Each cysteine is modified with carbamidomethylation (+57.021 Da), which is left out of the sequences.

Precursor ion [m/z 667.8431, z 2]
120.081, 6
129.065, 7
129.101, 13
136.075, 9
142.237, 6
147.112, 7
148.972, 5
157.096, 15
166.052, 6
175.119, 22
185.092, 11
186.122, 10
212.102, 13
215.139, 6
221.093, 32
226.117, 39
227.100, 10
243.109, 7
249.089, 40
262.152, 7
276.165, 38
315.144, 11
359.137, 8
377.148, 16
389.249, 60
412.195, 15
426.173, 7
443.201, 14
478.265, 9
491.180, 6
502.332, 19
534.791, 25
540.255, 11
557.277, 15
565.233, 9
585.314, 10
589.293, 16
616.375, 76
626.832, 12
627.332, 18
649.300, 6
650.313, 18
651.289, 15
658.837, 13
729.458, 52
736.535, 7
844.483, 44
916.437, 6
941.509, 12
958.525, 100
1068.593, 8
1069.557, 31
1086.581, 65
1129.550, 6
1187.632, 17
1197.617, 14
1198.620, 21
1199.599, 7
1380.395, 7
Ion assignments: 175.119 is y1; 185.092 is b2-CH4SO; 215.139 is LT internal; 221.093 is a2; 243.109 is QN internal; 249.089 is b2; 276.165 is y2; 359.137 is b3-H2O; 377.148 is b3; 389.249 is y3; 502.332 is y4; 534.791 is y9-H2O(2+); 585.314 is y10-H2O(2+); 616.375 is y5; 658.837 is precursor-H2O(2+); 729.458 is y6; 844.483 is y7; 941.509 is y8-NH3; 958.525 is y8; 1069.557 is y9-NH3; 1086.581 is y9; 1187.632 is y10
Rank 1: M[Oxidation]TQNDINILTR, 99%
Elemental formula: C54H95N17O20S | Calculated mass: 1333.6660 Da | Bond coverage: 10 of 10 | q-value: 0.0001 | Taxon: Caenorhabditis elegans

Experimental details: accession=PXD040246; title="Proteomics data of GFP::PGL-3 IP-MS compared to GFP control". organism=Caenorhabditis elegans. Embryo extracts incubated with GFP-Trap beads, washed, boiled in SDS buffer, SDS-PAGE and in-gel digestion; nanoLC (C18, 73-min gradient) on Orbitrap Exploris 480 with FAIMS Pro (CV -45/-65), DDA, label-free quantification. Proteins were cut into peptides with trypsin. Fragmentation: HCD; instrument: Orbitrap Exploris 480.